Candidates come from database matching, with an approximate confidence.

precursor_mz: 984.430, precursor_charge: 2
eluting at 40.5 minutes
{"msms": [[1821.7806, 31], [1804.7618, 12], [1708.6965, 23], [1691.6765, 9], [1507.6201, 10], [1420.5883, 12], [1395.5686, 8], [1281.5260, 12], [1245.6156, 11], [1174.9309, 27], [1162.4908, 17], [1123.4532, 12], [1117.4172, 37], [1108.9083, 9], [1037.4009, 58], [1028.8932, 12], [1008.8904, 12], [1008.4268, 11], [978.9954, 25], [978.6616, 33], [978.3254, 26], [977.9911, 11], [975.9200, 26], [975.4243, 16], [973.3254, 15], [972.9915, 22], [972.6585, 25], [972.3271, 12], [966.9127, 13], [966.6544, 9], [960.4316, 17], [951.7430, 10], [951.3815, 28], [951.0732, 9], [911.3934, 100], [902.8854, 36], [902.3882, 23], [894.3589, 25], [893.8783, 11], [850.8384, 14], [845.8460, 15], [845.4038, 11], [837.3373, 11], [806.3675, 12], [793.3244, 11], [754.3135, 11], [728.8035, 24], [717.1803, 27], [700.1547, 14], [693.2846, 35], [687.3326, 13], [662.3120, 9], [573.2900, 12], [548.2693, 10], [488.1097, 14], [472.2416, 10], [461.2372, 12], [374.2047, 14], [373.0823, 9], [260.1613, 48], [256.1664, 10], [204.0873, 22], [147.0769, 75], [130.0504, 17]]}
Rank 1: ALASETNGTDSN[Deamidated]GSNSSNIQ 0.98
Mods: deamidation on N12; Share of listed intensity explained: 37%; Backbone bonds with an ion: 13 of 19; Stretches of unproven order: A1-A3, S4-E5, G8-T9, S11-N12, G13-S14
Fragment matches:
mz,ion
130.0504,y1-NH3
147.0769,y1
256.1664,b3
260.1613,y2
374.2047,y3
461.2372,y4
472.2416,b5
548.2693,y5
573.2900,b6
662.3120,y6
687.3326,b7
806.3675,y8
845.4038,b9
960.4316,b10
975.4243,parent-H2O 2+
975.9200,parent-NH3 2+
1008.4268,y10
1123.4532,y11
1162.4908,b12
1281.5260,y13
1395.5686,y14
1420.5883,b15
1507.6201,b16
1691.6765,b18-NH3
1708.6965,b18
1804.7618,b19-NH3
1821.7806,b19

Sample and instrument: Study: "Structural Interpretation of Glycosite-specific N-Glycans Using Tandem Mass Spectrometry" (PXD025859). Conditions of this sample: organism: Mus musculus; material: brain; treatment: untreated; extract: MAX glycopeptide enrichment. Proteins were subjected to digestion with trypsin. The measurements used Orbitrap Fusion Lumos as the mass spectrometer and HCD for fragmentation.